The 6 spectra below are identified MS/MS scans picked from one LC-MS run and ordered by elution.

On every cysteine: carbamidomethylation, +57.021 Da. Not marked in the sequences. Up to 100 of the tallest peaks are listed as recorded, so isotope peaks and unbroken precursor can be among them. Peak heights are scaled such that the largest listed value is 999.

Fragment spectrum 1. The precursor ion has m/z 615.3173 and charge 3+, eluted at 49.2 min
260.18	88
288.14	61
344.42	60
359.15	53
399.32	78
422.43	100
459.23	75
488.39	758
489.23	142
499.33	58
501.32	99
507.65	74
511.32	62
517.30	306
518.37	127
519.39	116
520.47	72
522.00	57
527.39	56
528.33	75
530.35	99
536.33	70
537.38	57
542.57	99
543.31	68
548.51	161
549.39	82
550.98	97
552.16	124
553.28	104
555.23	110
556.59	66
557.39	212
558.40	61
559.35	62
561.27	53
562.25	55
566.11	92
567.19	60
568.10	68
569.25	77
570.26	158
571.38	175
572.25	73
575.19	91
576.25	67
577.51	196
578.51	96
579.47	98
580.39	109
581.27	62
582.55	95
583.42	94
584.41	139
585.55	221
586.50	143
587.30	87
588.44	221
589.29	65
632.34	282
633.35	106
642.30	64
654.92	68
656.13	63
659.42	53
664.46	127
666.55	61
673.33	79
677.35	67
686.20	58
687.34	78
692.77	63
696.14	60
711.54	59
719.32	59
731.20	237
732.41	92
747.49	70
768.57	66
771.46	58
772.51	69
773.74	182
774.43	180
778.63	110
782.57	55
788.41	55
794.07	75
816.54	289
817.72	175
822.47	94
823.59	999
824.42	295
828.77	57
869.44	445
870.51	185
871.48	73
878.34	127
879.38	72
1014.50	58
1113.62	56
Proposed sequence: VVVNDKDVPFVDPNMR, high
Bond coverage: 9 of 15
Fragment annotation: y2-H2O = 288.14 | y8²⁺ = 488.39 | y4 = 517.30 | y4 13C = 518.37 | b5 = 527.39 | b10²⁺ = 557.39 | y15³⁺ = 582.55 | y5 = 632.34 | y5 13C = 633.35 | y11²⁺ = 659.42 | b12²⁺ = 664.46 | y6 = 731.20 | y13²⁺ = 773.74 | y14²⁺ = 823.59 | b8 = 869.44 | b8 13C = 870.51 | y7 = 878.34 | y7 13C = 879.38 | b10 = 1113.62

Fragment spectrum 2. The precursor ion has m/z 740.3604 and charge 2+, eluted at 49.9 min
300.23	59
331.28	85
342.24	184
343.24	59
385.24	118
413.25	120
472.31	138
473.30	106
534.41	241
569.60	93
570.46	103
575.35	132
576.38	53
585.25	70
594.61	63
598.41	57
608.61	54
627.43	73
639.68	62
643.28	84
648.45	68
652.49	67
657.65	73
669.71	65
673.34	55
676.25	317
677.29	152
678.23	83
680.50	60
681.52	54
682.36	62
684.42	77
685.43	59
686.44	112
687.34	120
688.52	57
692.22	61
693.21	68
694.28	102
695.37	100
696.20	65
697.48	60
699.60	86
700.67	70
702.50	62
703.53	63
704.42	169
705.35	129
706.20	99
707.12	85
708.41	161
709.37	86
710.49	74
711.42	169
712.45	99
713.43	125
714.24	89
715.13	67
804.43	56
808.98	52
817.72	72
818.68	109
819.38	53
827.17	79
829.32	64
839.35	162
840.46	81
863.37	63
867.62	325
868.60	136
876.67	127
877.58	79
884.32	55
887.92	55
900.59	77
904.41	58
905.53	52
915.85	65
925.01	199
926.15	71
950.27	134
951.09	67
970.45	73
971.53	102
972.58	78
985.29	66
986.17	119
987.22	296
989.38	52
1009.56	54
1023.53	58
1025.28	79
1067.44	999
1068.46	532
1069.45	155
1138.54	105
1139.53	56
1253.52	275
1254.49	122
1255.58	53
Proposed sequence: LLDAPMYTEDGVR, high
Bond coverage: 8 of 12
Fragment annotation: y3 = 331.28 | b3 = 342.24 | a4 = 385.24 | b4 = 413.25 | y9²⁺ = 534.41 | y5 = 575.35 | y5 13C = 576.38 | y6 = 676.25 | y6 13C = 677.29 | b7 = 804.43 | y7 = 839.35 | y7 13C = 840.46 | y8 = 970.45 | y9 = 1067.44 | y9 13C = 1068.46 | y10 = 1138.54 | y10 13C = 1139.53 | y11 = 1253.52 | y11 13C = 1254.49

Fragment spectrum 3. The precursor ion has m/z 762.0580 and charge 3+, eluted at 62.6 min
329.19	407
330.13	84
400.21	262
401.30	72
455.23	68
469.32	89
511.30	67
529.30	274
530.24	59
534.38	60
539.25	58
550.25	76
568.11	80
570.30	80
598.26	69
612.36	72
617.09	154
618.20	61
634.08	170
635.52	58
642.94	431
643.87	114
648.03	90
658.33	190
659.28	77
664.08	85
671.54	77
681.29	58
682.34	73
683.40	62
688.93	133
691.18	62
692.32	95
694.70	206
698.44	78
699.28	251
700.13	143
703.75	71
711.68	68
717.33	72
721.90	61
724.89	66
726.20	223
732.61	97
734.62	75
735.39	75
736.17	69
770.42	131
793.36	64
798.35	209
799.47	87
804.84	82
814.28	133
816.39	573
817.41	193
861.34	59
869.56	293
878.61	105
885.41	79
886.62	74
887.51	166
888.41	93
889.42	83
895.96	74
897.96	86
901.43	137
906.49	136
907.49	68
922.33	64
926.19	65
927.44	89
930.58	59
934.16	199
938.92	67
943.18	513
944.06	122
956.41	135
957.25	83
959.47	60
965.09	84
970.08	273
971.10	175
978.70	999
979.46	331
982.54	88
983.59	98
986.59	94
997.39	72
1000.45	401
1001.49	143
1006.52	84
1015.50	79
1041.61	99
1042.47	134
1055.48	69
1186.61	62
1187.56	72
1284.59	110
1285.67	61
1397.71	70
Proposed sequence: AIAAGADTVMVGNILAGTEEAPGR, high
Bond coverage: 11 of 23
Fragment annotation: y3 = 329.19 | y4 = 400.21 | y4 13C = 401.30 | b6 = 455.23 | y5-H2O = 511.30 | y5 = 529.30 | y5 13C = 530.24 | b7 = 570.30 | y13²⁺ or b14²⁺ = 642.94 | y6 = 658.33 | y6 13C = 659.28 | y14²⁺ = 692.32 | b15²⁺ = 699.28 | b9 = 770.42 | y8 = 816.39 | y8 13C = 817.41 | b19²⁺ = 878.61 | y9 = 887.51 | y9 13C = 888.41 | b10 = 901.43 | y18-H2O²⁺ = 906.49 | b20-H2O²⁺ = 934.16 | b20²⁺ = 943.18 | b21²⁺ = 978.70 | b11-H2O or y10-H2O = 982.54 | y10 or b11 = 1000.45 | b23²⁺ = 1055.48 | y13 or b14 = 1284.59 | b15 = 1397.71

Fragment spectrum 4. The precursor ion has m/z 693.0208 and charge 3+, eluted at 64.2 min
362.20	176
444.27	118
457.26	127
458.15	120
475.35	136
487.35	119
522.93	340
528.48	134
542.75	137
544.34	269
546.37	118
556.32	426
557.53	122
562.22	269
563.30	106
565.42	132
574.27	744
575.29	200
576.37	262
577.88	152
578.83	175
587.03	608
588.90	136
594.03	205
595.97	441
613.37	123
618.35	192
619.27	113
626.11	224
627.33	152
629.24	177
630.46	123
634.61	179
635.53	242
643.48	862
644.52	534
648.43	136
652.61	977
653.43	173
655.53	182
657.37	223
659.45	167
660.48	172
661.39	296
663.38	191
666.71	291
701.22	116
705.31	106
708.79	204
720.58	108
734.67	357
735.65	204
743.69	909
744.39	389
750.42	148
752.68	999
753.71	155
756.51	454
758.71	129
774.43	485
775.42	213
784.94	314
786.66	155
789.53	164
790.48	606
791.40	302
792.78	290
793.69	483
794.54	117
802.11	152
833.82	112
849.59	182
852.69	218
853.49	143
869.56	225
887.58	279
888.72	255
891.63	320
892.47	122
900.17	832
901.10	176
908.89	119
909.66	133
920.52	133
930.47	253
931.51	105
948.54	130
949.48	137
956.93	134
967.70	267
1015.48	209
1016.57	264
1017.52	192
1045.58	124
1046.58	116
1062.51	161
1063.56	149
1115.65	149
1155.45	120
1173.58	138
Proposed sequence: METLVSLIQNGTIDENTAK, high
Bond coverage: 11 of 18
Fragment annotation: b3 = 362.20 | b4-H2O = 457.26 | y5-H2O = 544.34 | b5-H2O or b10-H2O²⁺ = 556.32 | b10²⁺ = 565.42 | b5 = 574.27 | b5 13C = 575.29 | b11²⁺ = 594.03 | y11²⁺ = 595.97 | y12²⁺ = 652.61 | b6 = 661.39 | y14²⁺ = 752.68 | b7-H2O = 756.51 | b14²⁺ = 758.71 | b7 = 774.43 | b7 13C = 775.42 | y7 = 790.48 | y7 13C = 791.40 | y15²⁺ = 802.11 | b8-H2O = 869.56 | b8 = 887.58 | y8 = 891.63 | y8 13C = 892.47 | y9 = 948.54 | y10 = 1062.51

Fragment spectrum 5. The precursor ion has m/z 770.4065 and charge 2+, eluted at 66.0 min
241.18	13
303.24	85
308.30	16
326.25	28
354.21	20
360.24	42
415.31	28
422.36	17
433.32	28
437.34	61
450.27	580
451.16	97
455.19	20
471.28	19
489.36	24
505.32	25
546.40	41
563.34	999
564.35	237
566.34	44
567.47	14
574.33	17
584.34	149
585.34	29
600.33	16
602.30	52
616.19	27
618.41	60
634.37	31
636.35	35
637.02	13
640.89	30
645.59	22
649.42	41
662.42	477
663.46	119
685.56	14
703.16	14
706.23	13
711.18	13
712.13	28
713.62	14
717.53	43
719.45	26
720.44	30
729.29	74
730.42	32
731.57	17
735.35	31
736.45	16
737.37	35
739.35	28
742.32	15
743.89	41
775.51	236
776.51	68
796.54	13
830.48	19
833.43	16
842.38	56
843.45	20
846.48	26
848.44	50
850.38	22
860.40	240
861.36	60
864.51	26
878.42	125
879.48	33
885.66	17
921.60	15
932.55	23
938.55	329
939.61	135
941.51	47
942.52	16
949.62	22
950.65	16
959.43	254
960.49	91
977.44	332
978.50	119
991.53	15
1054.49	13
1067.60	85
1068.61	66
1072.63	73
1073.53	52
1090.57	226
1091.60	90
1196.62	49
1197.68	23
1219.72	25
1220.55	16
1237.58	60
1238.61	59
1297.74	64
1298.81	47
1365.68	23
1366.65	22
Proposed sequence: ELTEEYLVLFQR, high
Bond coverage: 10 of 11
Fragment annotation: y2 = 303.24 | b3-H2O = 326.25 | y3-NH3 = 433.32 | y3 = 450.27 | y3 13C = 451.16 | b4-H2O = 455.19 | y4-NH3 = 546.40 | y4 = 563.34 | y4 13C = 564.35 | b5-H2O = 584.34 | b5-H2O 13C = 585.34 | b5 = 602.30 | y10²⁺ = 649.42 | y5 = 662.42 | y5 13C = 663.46 | a6 = 737.37 | y6 = 775.51 | y6 13C = 776.51 | b7-H2O = 860.40 | b7-H2O 13C = 861.36 | b7 = 878.42 | b7 13C = 879.48 | y7 = 938.55 | y7 13C = 939.61 | b8-H2O = 959.43 | b8-H2O 13C = 960.49 | b8 = 977.44 | b8 13C = 978.50 | y8 = 1067.60 | y8 13C = 1068.61 | b9-H2O = 1072.63 | b9-H2O 13C = 1073.53 | b9 = 1090.57 | b9 13C = 1091.60 | y9 = 1196.62 | y9 13C = 1197.68 | b10-H2O = 1219.72 | b10-H2O 13C = 1220.55 | b10 = 1237.58 | y10 = 1297.74 | y10 13C = 1298.81 | b11 = 1365.68 | b11 13C = 1366.65

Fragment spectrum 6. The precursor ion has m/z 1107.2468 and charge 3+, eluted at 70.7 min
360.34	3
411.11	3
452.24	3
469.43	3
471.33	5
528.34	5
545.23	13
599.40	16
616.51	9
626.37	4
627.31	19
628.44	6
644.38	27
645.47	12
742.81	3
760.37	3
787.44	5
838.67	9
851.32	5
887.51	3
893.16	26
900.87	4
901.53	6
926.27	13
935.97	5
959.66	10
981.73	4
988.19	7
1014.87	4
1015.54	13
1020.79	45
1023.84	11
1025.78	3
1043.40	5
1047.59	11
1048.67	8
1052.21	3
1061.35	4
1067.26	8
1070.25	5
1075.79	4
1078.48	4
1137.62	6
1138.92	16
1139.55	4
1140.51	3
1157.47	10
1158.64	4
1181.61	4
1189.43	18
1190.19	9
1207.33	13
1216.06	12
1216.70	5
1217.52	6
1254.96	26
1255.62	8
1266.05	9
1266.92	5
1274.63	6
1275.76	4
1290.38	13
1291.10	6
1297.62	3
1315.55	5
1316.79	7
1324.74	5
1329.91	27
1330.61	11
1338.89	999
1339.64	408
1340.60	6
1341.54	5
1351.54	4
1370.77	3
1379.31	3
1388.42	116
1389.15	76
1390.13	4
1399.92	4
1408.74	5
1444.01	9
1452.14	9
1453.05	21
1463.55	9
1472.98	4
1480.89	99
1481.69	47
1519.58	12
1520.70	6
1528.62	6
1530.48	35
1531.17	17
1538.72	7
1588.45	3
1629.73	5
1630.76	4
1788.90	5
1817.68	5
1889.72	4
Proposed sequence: LFVGQVPAMTTEEQLRPVFEPYGELLEVK, fairly high
Bond coverage: 5 of 28
Fragment annotation: b6 = 644.38 | b6 13C = 645.47 | y23³⁺ = 893.16 | y27³⁺ = 1020.79 | y21²⁺ = 1254.96 | y23-H2O²⁺ = 1329.91 | y23²⁺ = 1338.89 | y24²⁺ = 1388.42 | y26²⁺ = 1480.89 | y27²⁺ = 1530.48

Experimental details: The sample was sourced from Trypanosoma cruzi Dm28c. Recorded for this sample: strain: Dm28c; treatment: pull-down bait TcSub2. The sample was digested using trypsin. The mass spectrometer was LTQ Orbitrap XL ETD. Fragment tolerance: 0.5 m/z.